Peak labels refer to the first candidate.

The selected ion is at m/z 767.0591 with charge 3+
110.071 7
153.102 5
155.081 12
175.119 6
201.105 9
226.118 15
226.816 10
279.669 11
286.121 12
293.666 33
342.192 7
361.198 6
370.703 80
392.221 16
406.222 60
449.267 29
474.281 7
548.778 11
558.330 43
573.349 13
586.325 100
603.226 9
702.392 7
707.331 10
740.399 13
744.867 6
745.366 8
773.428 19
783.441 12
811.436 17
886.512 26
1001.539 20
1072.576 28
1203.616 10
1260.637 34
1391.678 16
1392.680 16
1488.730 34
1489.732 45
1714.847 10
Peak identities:
- 175.119: y1
- 361.198: y2
- 474.281: y3
- 573.349: y4
- 702.392: y5
- 773.428: y6
- 886.512: y7
- 1001.539: y8
- 1072.576: y9
- 1203.616: y10
- 1260.637: y11
- 1391.678: y12
- 1488.730: y13
- 744.867: y13 2+
- 449.267: b2
- 586.325: b3
- 293.666: b3 2+
- 342.192: b4 2+
- 740.399: b5
- 370.703: b5 2+
- 811.436: b6
- 406.222: b6 2+
- 548.778: b9 2+
- 707.331: b12 2+
- 558.330: a3
- 783.441: a6
- 155.081: int. PG
- 226.118: int. PGA
- 286.121: int. PMG
- 603.226: int. PMGMAD
- 110.071: imm. H
- 745.366: y13 2+ M+1
- 1392.680: y12 M+1
- 1489.732: y13 M+1
Ranking:
1) (+304.21)-SGHPGAPMGMADIAEVLWR (99%)
Modifications: a TMTpro tag on the N-terminus
Elemental formula: C95[13C]7H160N26[15N]2O28S2
Monoisotopic mass: 2298.1574 Da
Error: -0.8 ppm
Cleavages seen: 17 of 18
Precursor neutral mass: 2298.155 Da

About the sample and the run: The digesting enzyme was trypsin. The instrument was Orbitrap Fusion Lumos.